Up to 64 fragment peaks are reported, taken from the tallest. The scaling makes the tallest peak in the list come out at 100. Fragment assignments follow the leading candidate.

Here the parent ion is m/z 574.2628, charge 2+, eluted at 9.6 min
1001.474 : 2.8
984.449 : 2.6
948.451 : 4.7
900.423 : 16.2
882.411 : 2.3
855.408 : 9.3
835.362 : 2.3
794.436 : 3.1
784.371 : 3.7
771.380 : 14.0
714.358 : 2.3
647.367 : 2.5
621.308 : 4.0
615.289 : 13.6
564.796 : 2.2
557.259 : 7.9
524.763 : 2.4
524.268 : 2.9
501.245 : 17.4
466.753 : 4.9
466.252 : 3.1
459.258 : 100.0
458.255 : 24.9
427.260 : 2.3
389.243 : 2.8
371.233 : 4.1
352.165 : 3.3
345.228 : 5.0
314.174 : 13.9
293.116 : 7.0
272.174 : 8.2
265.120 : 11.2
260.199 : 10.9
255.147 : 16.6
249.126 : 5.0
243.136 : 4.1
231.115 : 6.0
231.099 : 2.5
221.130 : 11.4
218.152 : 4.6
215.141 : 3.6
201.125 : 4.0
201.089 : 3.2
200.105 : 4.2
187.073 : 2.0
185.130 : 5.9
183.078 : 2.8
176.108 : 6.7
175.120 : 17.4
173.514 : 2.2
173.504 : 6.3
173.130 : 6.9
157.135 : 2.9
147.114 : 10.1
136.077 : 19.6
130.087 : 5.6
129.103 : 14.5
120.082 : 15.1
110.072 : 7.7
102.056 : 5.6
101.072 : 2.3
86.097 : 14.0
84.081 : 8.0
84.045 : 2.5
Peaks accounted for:
147.114	y1 +K
621.308	y5
784.371	y6 +Y
855.408	y7 +A
984.449	y8 +E
293.116	b2 +YE
129.103	y1-H2O
130.087	y1-NH3
265.120	a2
84.045	Imm-E-H2O
84.081	Imm-K-NH3
101.072	Imm-Q
102.056	Imm-E
136.077	Imm-Y
Best match: YEAYSQQMK
Confidence in the match: probable
Other contenders: none in contention
Monoisotopic mass: 1146.5016 Da
Precursor mass error: +8.3 ppm
Matched intensity: 20%
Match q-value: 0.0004
From protein: Cell division control protein 48 (CDC48, P25694)
Position in protein: 777-785
Organism: Saccharomyces cerevisiae

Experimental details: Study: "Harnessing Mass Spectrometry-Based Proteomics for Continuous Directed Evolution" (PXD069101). The origin of the sample is Saccharomyces cerevisiae. Recorded for this sample: method: nano C18 LC, Orbitrap Fusion DDA, label-free. Cleaved with trypsin. Fragmentation used: HCD.